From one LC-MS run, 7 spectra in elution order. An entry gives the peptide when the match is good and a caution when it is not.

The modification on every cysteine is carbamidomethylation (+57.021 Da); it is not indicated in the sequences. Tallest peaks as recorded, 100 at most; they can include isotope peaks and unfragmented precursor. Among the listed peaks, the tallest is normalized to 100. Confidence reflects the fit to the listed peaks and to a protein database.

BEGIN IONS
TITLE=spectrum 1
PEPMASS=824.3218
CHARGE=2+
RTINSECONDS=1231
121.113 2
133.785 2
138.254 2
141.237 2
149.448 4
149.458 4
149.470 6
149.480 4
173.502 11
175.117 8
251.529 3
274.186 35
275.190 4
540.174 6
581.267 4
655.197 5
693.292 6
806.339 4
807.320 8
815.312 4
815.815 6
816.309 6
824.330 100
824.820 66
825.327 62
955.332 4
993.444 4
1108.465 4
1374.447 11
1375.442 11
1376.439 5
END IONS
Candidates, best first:
1) IECDDKGDGSCDVR with a sodium ion in place of a proton (+21.982 Da); the site is not settled [low]
Interpreted peaks:
mz,ion
175.12,y1
274.19,y2
693.29,y6
993.44,y9
1108.47,y10
540.17,b4
655.20,b5
955.33,b8
1374.45,b12
815.31,prec-H2O(2+)
815.82,prec-NH3(2+)
275.19,y2 13C
1375.44,b12 13C
1376.44,b12 13C2

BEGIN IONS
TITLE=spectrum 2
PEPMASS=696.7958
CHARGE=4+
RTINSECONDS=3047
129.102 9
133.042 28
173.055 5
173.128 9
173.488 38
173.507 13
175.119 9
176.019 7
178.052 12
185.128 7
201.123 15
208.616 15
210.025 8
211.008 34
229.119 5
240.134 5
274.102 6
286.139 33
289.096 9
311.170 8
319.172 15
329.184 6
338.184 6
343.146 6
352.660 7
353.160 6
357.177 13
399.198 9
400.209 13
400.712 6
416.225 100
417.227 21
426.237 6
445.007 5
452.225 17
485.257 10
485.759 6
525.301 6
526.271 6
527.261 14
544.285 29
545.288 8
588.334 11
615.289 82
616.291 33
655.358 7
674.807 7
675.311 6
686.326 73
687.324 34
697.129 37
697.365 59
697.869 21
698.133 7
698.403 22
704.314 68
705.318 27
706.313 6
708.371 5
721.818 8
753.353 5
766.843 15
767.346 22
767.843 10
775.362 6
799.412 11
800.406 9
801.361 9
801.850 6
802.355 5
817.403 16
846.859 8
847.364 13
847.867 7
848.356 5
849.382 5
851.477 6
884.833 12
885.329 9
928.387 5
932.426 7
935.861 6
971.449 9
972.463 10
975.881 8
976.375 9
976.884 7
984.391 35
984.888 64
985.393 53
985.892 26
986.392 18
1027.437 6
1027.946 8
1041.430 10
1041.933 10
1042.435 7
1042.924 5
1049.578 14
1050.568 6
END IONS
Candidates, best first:
1) VTCSDKQYLHDGQCCDLCQPGSR [high]
Theoretical neutral mass: 2783.1520 Da
Cleavages seen: 10 of 22
Protein match: Tumor necrosis factor receptor superfamily member 5 (Cd40, P27512)
Order taken from the database: V1-T2, C3-Q13, G21-S22
Interpreted peaks:
mz,ion
175.12,y1
319.17,y3
416.23,y4
208.62,y4(2+)
544.29,y5
704.31,y6
352.66,y6(2+)
817.40,y7
932.43,y8
201.12,b2
766.84,b13(2+)
846.86,b14(2+)
984.39,b16(2+)
399.20,y4-NH3
526.27,y5-H2O
527.26,y5-NH3
343.15,b3-H2O
801.36,b7-H2O
975.88,b16-NH3(2+)
173.13,a2
133.04,imm. C(cam)
353.16,y6(2+) 13C
417.23,y4 13C
545.29,y5 13C
705.32,y6 13C
767.35,b13(2+) 13C
767.84,b13(2+) 13C2
847.36,b14(2+) 13C
847.87,b14(2+) 13C2
976.38,b16-NH3(2+) 13C
976.88,b16-NH3(2+) 13C2
984.89,b16(2+) 13C
985.39,b16(2+) 13C2
985.89,b16(2+) 13C3

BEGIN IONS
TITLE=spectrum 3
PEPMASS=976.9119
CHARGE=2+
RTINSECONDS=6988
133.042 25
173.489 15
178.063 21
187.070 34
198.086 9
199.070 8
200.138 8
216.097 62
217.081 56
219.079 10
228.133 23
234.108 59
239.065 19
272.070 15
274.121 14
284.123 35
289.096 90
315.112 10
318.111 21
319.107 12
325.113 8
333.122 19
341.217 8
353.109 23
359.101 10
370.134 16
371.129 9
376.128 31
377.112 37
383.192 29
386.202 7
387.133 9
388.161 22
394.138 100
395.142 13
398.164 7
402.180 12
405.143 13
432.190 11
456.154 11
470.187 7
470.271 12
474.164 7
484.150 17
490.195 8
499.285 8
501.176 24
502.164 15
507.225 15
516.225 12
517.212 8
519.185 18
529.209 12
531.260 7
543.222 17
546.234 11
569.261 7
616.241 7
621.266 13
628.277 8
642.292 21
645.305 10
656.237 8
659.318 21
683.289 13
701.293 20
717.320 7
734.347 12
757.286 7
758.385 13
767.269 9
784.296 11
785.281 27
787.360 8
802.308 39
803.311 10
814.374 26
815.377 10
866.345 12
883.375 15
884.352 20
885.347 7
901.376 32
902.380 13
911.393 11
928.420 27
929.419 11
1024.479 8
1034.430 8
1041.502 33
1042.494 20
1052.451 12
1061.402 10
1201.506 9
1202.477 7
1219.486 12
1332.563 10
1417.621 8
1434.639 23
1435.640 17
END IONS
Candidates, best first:
1) GEMSNPGEVCSALNLCQS [very high]
Theoretical neutral mass: 1951.8074 Da
Cleavages seen: 13 of 17
Protein match: Prosaposin (Psap, Q61207)
Order taken from the database: G1-E2, G7-E8, S11-A12, Q17-S18
Interpreted peaks:
mz,ion
234.11,y2
394.14,y3
507.23,y4
621.27,y5
734.35,y6
1052.45,y9
1434.64,y13
187.07,b2
318.11,b3
405.14,b4
519.19,b5
616.24,b6
802.31,b8
901.38,b9
1061.40,b10
1219.49,b12
1332.56,b13
216.10,y2-H2O
217.08,y2-NH3
376.13,y3-H2O
377.11,y3-NH3
490.20,y4-NH3
717.32,y6-NH3
1034.43,y9-H2O
1417.62,y13-NH3
387.13,b4-H2O
501.18,b5-H2O
502.16,b5-NH3
656.24,b7-NH3
784.30,b8-H2O
785.28,b8-NH3
883.38,b9-H2O
884.35,b9-NH3
200.14,int. LN-CO
219.08,int. MS
228.13,int. LN
274.12,int. LC
284.12,int. PGE
289.10,int. CQ
315.11,int. MSN-H2O
319.11,int. CSA
333.12,int. MSN
341.22,int. LNL
383.19,int. PGEV
386.20,int. SALN
398.16,int. NPGE
402.18,int. LCQ
432.19,int. CSAL
516.23,int. NLCQ
543.22,int. PGEVC
133.04,imm. C(cam)
395.14,y3 13C
803.31,b8 13C
885.35,b9-NH3 13C
902.38,b9 13C
1435.64,y13 13C

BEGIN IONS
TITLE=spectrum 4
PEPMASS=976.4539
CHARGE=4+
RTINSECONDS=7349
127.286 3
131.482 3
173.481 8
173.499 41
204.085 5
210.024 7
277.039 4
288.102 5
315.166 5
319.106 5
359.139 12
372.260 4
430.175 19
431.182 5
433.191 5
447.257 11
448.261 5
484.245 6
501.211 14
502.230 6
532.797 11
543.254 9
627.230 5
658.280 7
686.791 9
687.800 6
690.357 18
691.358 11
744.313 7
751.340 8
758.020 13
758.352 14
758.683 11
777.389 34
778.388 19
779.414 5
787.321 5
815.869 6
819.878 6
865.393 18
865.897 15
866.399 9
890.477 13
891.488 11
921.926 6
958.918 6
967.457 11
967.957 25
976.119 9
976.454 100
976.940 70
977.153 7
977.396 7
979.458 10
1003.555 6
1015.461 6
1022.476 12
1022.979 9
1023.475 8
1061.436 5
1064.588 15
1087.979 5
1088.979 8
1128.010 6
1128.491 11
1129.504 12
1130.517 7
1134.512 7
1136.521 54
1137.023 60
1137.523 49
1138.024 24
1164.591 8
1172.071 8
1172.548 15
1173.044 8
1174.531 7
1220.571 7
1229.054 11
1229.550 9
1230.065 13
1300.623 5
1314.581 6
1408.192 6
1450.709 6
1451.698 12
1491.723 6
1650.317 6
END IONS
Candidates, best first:
1) LSATEPSDEDTVSLNAPMSNIVEEDQTIKEDACHR via the M+1 peak [high]
Theoretical neutral mass: 3900.7630 Da
Cleavages seen: 11 of 34
Protein match: Leucine-rich repeat and calponin homology domain-containing protein 1 (Lrch1, P62046)
Order taken from the database: L1-L14, N15-A16, S19-N20, E24-K29, A32-R35
Interpreted peaks:
mz,ion
543.25,y4
658.28,y5
787.32,y6
751.34,y12(2+)
815.87,y13(2+)
865.39,y14(2+)
921.93,y15(2+)
1022.48,y17(2+)
1087.98,y18(2+)
1136.52,y19(2+)
758.02,y19(3+)
1229.05,y21(2+)
1128.01,y19-NH3(2+)
1220.57,y21-NH3(2+)
484.25,b5-H2O
1128.49,b11-H2O
1314.58,b13-H2O
315.17,int. SLN
430.18,int. PMSN
431.18,int. PMSN 13C
758.35,y19(3+) 13C
758.68,y19(3+) 13C2
865.90,y14(2+) 13C
866.40,y14(2+) 13C2
1022.98,y17(2+) 13C
1023.48,y17(2+) 13C2
1129.50,b11-H2O 13C
1130.52,b11-H2O 13C2
1137.02,y19(2+) 13C
1137.52,y19(2+) 13C2
1138.02,y19(2+) 13C3
1229.55,y21(2+) 13C

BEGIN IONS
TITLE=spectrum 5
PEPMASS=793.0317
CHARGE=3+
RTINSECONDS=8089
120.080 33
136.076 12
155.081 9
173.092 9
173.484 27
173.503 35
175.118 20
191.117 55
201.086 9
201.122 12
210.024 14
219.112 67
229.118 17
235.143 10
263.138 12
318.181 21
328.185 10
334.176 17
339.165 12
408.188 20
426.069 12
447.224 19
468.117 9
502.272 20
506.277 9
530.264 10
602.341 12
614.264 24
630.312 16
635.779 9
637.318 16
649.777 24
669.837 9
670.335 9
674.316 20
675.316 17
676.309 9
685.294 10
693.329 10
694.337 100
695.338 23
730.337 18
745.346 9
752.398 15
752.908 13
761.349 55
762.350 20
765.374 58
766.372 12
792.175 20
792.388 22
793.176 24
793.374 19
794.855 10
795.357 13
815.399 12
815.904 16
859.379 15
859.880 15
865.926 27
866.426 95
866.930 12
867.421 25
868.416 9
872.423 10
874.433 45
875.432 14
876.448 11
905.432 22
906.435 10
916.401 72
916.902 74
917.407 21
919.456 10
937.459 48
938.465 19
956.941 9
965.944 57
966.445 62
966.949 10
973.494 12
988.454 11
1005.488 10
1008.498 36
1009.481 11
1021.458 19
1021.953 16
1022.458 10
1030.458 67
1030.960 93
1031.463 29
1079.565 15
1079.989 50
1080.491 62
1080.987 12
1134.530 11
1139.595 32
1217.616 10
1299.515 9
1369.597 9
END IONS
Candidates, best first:
1) AFVEVNEEGTEAAAATAGMMTVR and a sodium ion in place of a proton (+21.982 Da), position not fixed by the fragments [high]
Interpreted peaks:
mz,ion
175.12,y1
506.28,y4
637.32,y5
694.34,y6
765.37,y7
866.43,y8
937.46,y9
1008.50,y10
730.34,y15(2+)
794.86,y16(2+)
859.38,y17(2+)
916.40,y18(2+)
965.94,y19(2+)
1030.46,y20(2+)
1079.99,y21(2+)
219.11,b2
318.18,b3
447.22,b4
1369.60,b13
919.46,y9-H2O
956.94,y19-H2O(2+)
1021.46,y20-H2O(2+)
191.12,a2
155.08,int. AT-H2O
173.09,int. AT
201.12,int. TV
229.12,int. VE
328.19,int. VEV
120.08,imm. F
695.34,y6 13C
766.37,y7 13C
795.36,y16(2+) 13C
859.88,y17(2+) 13C
867.42,y8 13C
916.90,y18(2+) 13C
917.41,y18(2+) 13C2
938.47,y9 13C
966.45,y19(2+) 13C
966.95,y19(2+) 13C2
1021.95,y20-H2O(2+) 13C
1022.46,y20-H2O(2+) 13C2
1030.96,y20(2+) 13C
1031.46,y20(2+) 13C2
1080.49,y21(2+) 13C
1080.99,y21(2+) 13C2

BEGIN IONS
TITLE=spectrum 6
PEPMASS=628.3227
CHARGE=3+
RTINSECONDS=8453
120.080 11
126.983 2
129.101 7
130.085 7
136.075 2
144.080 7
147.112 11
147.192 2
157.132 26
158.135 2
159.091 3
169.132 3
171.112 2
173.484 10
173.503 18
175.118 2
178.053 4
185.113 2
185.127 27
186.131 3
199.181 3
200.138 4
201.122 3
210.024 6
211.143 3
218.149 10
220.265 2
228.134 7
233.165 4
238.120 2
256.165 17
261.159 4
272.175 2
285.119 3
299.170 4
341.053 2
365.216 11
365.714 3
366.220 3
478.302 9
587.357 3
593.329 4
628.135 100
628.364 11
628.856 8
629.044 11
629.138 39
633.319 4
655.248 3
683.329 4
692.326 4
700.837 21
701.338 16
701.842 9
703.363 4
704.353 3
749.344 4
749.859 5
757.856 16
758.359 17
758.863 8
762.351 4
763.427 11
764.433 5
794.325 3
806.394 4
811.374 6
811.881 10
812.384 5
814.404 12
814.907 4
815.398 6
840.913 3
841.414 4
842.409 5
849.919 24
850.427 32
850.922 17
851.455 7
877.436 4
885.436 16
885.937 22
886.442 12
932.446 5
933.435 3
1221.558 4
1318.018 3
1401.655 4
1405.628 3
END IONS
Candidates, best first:
1) LAALNPESNTSGLDIFAK and a sodium ion in place of a proton (+21.982 Da), position not fixed by the fragments [high]
Protein match: Chloride intracellular channel protein 1 (Clic1, Q9Z1Q5)
Interpreted peaks:
mz,ion
147.11,y1
218.15,y2
365.22,y3
478.30,y4
593.33,y5
763.43,y7
700.84,y13(2+)
757.86,y14(2+)
814.40,y15(2+)
849.92,y16(2+)
885.44,y17(2+)
185.13,b2
256.17,b3
932.45,b9
129.10,y1-H2O
130.09,y1-NH3
200.14,y2-H2O
201.12,y2-NH3
692.33,y13-NH3(2+)
749.34,y14-NH3(2+)
840.91,y16-H2O(2+)
841.41,y16-NH3(2+)
157.13,a2
171.11,int. GL
228.13,int. LN
233.17,int. IF-CO
261.16,int. IF
299.17,int. ALN
120.08,imm. F
158.14,a2 13C
186.13,b2 13C
366.22,y3 13C
701.34,y13(2+) 13C
701.84,y13(2+) 13C2
758.36,y14(2+) 13C
758.86,y14(2+) 13C2
764.43,y7 13C
814.91,y15(2+) 13C
850.43,y16(2+) 13C
850.92,y16(2+) 13C2
885.94,y17(2+) 13C
886.44,y17(2+) 13C2

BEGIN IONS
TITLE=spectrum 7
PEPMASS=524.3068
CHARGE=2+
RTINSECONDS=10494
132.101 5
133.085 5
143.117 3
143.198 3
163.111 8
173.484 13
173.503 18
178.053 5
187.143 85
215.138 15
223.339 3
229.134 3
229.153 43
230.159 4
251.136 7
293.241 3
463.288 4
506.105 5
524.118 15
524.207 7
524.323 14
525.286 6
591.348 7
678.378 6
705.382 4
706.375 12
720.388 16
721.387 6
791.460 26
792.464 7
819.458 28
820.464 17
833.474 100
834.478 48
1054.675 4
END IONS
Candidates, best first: not identified

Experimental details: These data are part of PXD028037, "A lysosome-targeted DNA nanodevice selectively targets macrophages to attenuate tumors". Taxon: Mus musculus. Protease used: trypsin. Acquisition details: instrument Orbitrap Fusion Lumos, fragmentation HCD.